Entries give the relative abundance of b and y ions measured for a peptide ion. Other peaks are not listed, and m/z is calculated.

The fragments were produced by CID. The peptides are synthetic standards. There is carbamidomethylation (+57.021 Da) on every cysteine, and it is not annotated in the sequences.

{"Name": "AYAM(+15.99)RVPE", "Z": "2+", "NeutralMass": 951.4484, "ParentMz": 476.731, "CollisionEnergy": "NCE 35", "mz": [235.11, 245.11, 306.14, 344.18, 354.68, 359.68, 403.20, 441.21, 453.18, 500.28, 609.28, 647.32, 708.35, 718.36], "relInt": [0.12, 0.82, 0.04, 0.02, 0.02, 0.16, 0.15, 0.08, 0.05, 0.05, 0.02, 0.08, 1.00, 0.34], "ann": ["b2", "y2", "b3", "y3", "b6++", "y6++", "b7++", "y7++", "b4", "y4", "b5", "y5", "b6", "y6"]}

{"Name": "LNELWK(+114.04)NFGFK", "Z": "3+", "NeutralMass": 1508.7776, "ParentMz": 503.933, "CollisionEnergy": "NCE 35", "mz": [147.11, 228.13, 249.64, 294.18, 306.66, 351.20, 357.18, 427.73, 449.74, 470.26, 498.27, 520.77, 577.31, 580.30, 608.81, 612.31, 641.83, 656.34, 682.34, 698.85, 854.45, 898.48, 1040.53], "relInt": [0.02, 0.26, 0.02, 0.08, 0.03, 0.40, 0.27, 0.86, 0.19, 0.25, 0.28, 1.00, 0.48, 0.05, 0.04, 0.69, 0.75, 0.25, 0.04, 0.91, 0.05, 0.02, 0.03], "ann": ["y1", "b2", "y4++", "y2", "y5++", "y3", "b3", "y6++", "b6++", "b4", "y4", "y7++", "y8++", "b8++", "b9++", "y5", "y9++", "b5", "b10++", "y10++", "y6", "b6", "y7"]}

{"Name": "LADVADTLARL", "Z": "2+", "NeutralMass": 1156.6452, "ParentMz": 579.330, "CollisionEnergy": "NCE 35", "mz": [185.13, 288.20, 300.16, 359.24, 399.22, 470.26, 472.32, 487.27, 513.78, 522.79, 573.37, 686.34, 688.40, 759.44, 799.42, 858.50, 870.46, 973.53, 1026.56, 1044.57], "relInt": [0.03, 0.08, 0.12, 0.13, 0.11, 0.14, 0.07, 0.02, 1.00, 0.02, 0.06, 0.04, 0.24, 0.40, 0.09, 0.06, 0.06, 0.17, 0.03, 0.01], "ann": ["b2", "y2", "b3", "y3", "b4", "b5", "y4", "y9++", "b10++", "y10++", "y5", "b7", "y6", "y7", "b8", "y8", "b9", "y9", "b10", "y10"]}

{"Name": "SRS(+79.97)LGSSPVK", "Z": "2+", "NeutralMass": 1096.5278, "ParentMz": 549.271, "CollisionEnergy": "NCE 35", "mz": [244.14, 246.18, 343.23, 344.21, 378.16, 411.14, 426.68, 427.70, 430.27, 476.22, 505.76, 517.30, 524.22, 574.32, 581.24, 668.28, 687.40, 755.31, 852.36, 854.40, 951.43], "relInt": [0.25, 0.09, 0.76, 0.14, 0.04, 0.32, 0.65, 0.15, 0.53, 0.16, 0.15, 0.77, 0.08, 0.60, 0.22, 0.13, 0.70, 0.17, 0.06, 0.53, 1.00], "ann": ["b2", "y2", "y3", "y7++", "b7++", "b3", "b8++", "y8++", "y4", "b9++", "y9++", "y5", "b4", "y6", "b5", "b6", "y7", "b7", "b8", "y8", "b9"]}

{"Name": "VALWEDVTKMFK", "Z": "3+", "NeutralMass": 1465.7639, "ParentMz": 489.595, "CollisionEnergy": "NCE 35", "mz": [171.11, 284.20, 377.22, 434.73, 470.28, 499.25, 592.29, 648.84, 684.36], "relInt": [0.12, 0.04, 0.03, 0.03, 0.01, 0.04, 0.30, 1.00, 0.45], "ann": ["b2", "b3", "y6++", "y7++", "b4", "y8++", "y9++", "y10++", "y11++"]}

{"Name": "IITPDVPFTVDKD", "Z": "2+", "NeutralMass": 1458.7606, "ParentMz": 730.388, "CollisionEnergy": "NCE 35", "mz": [227.18, 262.14, 328.22, 377.17, 476.24, 540.30, 566.78, 577.28, 617.30, 639.37, 663.87, 673.85, 821.40, 883.49, 920.47, 984.54, 1035.50, 1083.61, 1132.55, 1198.64, 1233.60], "relInt": [0.05, 0.01, 0.14, 0.06, 0.02, 0.01, 0.26, 0.03, 1.00, 0.09, 0.04, 0.02, 0.20, 0.02, 0.05, 0.02, 0.02, 0.06, 0.59, 0.02, 0.32], "ann": ["b2", "y2", "b3", "y3", "y4", "b5", "y10++", "y5", "y11++", "b6", "b12++", "y12++", "y7", "b8", "y8", "b9", "y9", "b10", "y10", "b11", "y11"]}

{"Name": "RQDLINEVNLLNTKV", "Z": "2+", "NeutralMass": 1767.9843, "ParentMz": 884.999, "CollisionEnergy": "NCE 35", "mz": [285.17, 347.23, 400.19, 401.25, 435.23, 461.27, 484.76, 513.28, 541.78, 574.36, 598.33, 626.36, 654.87, 687.44, 711.89, 740.40, 762.41, 801.48, 826.46, 869.45, 900.55, 968.52, 1029.59, 1082.56, 1143.64, 1195.64, 1256.72, 1308.73, 1369.80, 1422.77, 1484.83, 1523.82, 1612.89], "relInt": [0.01, 0.06, 0.22, 0.02, 0.03, 0.14, 0.05, 0.11, 0.08, 0.10, 0.37, 0.25, 0.14, 0.07, 0.09, 0.21, 0.23, 0.17, 0.12, 0.35, 0.09, 0.49, 0.05, 0.37, 0.09, 0.50, 0.04, 1.00, 0.20, 0.41, 0.02, 0.25, 0.02], "ann": ["b2", "y3", "b3", "y7++", "b7++", "y4", "b8++", "b4", "b9++", "y5", "b10++", "b5", "b11++", "y6", "b12++", "b6", "b13++", "y7", "b14++", "b7", "y8", "b8", "y9", "b9", "y10", "b10", "y11", "b11", "y12", "b12", "y13", "b13", "y14"]}

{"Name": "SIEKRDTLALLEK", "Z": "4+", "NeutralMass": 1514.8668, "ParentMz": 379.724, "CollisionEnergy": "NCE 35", "mz": [147.11, 195.12, 201.12, 251.67, 276.16, 277.48, 287.18, 315.18, 330.17, 338.86, 343.73, 389.24, 394.25, 396.24, 414.25, 439.26, 457.26, 472.26, 502.32, 507.78, 564.32, 573.36, 614.36, 620.87], "relInt": [0.04, 0.09, 0.15, 0.22, 0.11, 0.03, 0.11, 0.03, 0.14, 0.22, 0.02, 0.53, 0.01, 0.05, 0.04, 0.03, 0.02, 0.20, 0.23, 1.00, 0.18, 0.12, 0.02, 0.02], "ann": ["y1", "y3++", "b2", "y4++", "y2", "b7+++", "y5++", "b8+++", "b3", "b9+++", "y6++", "y3", "y7++", "y10+++", "b11+++", "y11+++", "b12+++", "b8++", "y4", "b9++", "b10++", "y5", "b5", "b11++"]}

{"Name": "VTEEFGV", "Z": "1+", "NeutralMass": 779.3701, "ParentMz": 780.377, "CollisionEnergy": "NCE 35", "mz": [322.18, 330.17, 451.22, 459.21, 580.26, 606.28, 663.30, 681.31], "relInt": [0.07, 0.06, 0.15, 0.42, 0.62, 1.00, 0.90, 0.16], "ann": ["y3", "b3", "y4", "b4", "y5", "b5", "b6", "y6"]}

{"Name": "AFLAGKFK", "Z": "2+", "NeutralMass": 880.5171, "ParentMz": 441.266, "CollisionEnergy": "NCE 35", "mz": [147.11, 219.11, 294.18, 332.20, 403.23, 405.75, 422.28, 460.26, 479.30, 550.33, 588.35, 663.42, 735.42], "relInt": [0.01, 0.53, 0.05, 0.70, 0.08, 0.25, 0.02, 0.01, 0.44, 0.88, 0.02, 1.00, 0.05], "ann": ["y1", "b2", "y2", "b3", "b4", "y7++", "y3", "b5", "y4", "y5", "b6", "y6", "b7"]}

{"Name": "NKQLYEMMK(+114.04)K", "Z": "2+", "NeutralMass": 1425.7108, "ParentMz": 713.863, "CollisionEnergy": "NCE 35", "mz": [243.15, 371.20, 389.25, 454.22, 472.22, 484.29, 519.74, 520.29, 528.76, 592.79, 640.81, 647.35, 651.33, 656.84, 776.39, 780.37, 907.43, 943.44, 1038.47, 1056.52, 1184.58, 1280.61], "relInt": [0.12, 0.10, 0.11, 0.04, 0.02, 0.15, 0.07, 0.13, 0.19, 0.02, 0.05, 0.06, 0.12, 1.00, 0.05, 0.11, 0.03, 0.19, 0.07, 0.14, 0.19, 0.04], "ann": ["b2", "b3", "y2", "b7++", "y6++", "b4", "b8++", "y3", "y7++", "y8++", "b9++", "b5", "y4", "y9++", "b6", "y5", "b7", "y6", "b8", "y7", "y8", "b9"]}

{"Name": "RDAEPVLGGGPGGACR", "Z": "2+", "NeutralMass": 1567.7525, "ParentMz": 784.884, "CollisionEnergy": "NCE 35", "mz": [272.14, 335.15, 343.17, 406.19, 448.24, 463.21, 472.22, 476.75, 520.23, 525.27, 549.28, 553.78, 569.27, 582.29, 613.80, 617.28, 649.32, 668.34, 674.30, 697.83, 706.83, 731.33, 788.35, 838.44, 895.46, 901.43, 952.48, 1000.50, 1097.55, 1106.56, 1163.58, 1226.59, 1234.62, 1297.63, 1394.65, 1412.66], "relInt": [0.15, 0.01, 0.07, 0.01, 0.08, 0.03, 0.40, 0.01, 0.01, 0.01, 0.07, 0.03, 0.03, 0.03, 0.04, 0.09, 0.01, 0.11, 0.08, 0.04, 0.05, 0.25, 0.03, 0.09, 0.11, 0.11, 0.13, 0.03, 1.00, 0.05, 0.05, 0.05, 0.08, 0.33, 0.11, 0.15], "ann": ["b2", "y2", "b3", "y3", "b9++", "y4", "b4", "b10++", "y5", "b11++", "y12++", "b12++", "b5", "b13++", "y13++", "y6", "y14++", "b6", "y7", "b15++", "y15++", "y8", "y9", "b8", "b9", "y10", "b10", "y11", "y12", "b12", "b13", "y13", "b14", "y14", "b15", "y15"]}

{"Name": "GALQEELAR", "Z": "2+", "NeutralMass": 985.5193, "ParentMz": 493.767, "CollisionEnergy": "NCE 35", "mz": [175.12, 242.15, 246.16, 359.24, 370.21, 373.20, 429.74, 465.26, 488.28, 499.25, 617.33, 628.29, 741.38, 745.38, 812.41, 858.47], "relInt": [0.14, 0.32, 0.29, 0.20, 0.17, 0.24, 1.00, 0.05, 0.23, 0.02, 0.81, 0.08, 0.21, 0.48, 0.22, 0.05], "ann": ["y1", "b3", "y2", "y3", "b4", "y6++", "y7++", "y8++", "y4", "b5", "y5", "b6", "b7", "y6", "b8", "y7"]}

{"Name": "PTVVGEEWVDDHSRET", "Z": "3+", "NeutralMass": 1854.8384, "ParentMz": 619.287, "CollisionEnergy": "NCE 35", "mz": [199.11, 298.18, 315.15, 372.67, 397.24, 405.21, 430.18, 454.27, 479.71, 492.24, 572.75, 583.31, 629.30, 637.28, 682.81, 701.80, 712.35, 726.33, 730.31, 744.33, 779.84, 804.38, 829.38, 859.35, 868.90, 879.90, 898.43, 958.42, 997.50, 1112.53, 1144.50, 1273.54], "relInt": [0.07, 0.11, 0.05, 0.18, 0.12, 0.05, 0.21, 0.04, 0.09, 0.09, 0.16, 0.11, 0.11, 0.07, 0.03, 0.08, 0.18, 0.03, 0.95, 0.11, 0.77, 0.03, 1.00, 0.36, 0.04, 1.00, 0.08, 0.16, 0.03, 0.04, 0.02, 0.01], "ann": ["b2", "b3", "y5++", "y6++", "b4", "y3", "y7++", "b5", "y8++", "y4", "y9++", "b6", "y5", "y10++", "b12++", "y11++", "b7", "b13++", "y12++", "y6", "y13++", "b14++", "y14++", "y7", "b15++", "y15++", "b8", "y8", "b9", "b10", "y9", "y10"]}